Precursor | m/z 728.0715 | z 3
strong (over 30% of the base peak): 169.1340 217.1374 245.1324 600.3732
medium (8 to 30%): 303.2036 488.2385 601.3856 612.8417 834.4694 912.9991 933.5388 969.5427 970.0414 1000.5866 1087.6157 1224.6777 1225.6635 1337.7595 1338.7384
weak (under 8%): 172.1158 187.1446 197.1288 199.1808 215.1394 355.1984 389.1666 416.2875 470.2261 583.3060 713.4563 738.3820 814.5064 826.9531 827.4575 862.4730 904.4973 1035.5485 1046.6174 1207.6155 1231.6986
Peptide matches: {"IMITATDVIHSWTIPSLGVK": "high"}
Mods: none
Monoisotopic mass: 2181.1868 Da
Error: +2.7 ppm
Intensity explained: 69%
Fragment ions: internal-IT-CO (187.1446) | internal-IT-H2O (197.1288) | internal-IT (215.1394) | a2 (217.1374) | b2 (245.1324) | y3 (303.2036) | internal-PSLG (355.1984) | internal-TATD (389.1666) | y4 (416.2875) | y6 (600.3732) | y11 2+ (612.8417) | y7 (713.4563) | y8 (814.5064) | y15 2+ (826.9531) | y15 2+ iso1 (827.4575) | y16 2+ (862.4730) | y17 2+ (912.9991) | y18 2+ (969.5427) | y18 2+ iso1 (970.0414) | y9 (1000.5866) | y10 (1087.6157) | y11 (1224.6777) | y12 (1337.7595)

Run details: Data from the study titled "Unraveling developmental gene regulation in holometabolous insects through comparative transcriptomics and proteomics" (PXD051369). Sample from Bombyx mori. Sample conditions: material: whole animal; time: pupa, day 3 post-pupation; stage: pupa. Cleaved with trypsin. Setup: Orbitrap Exploris 480, HCD.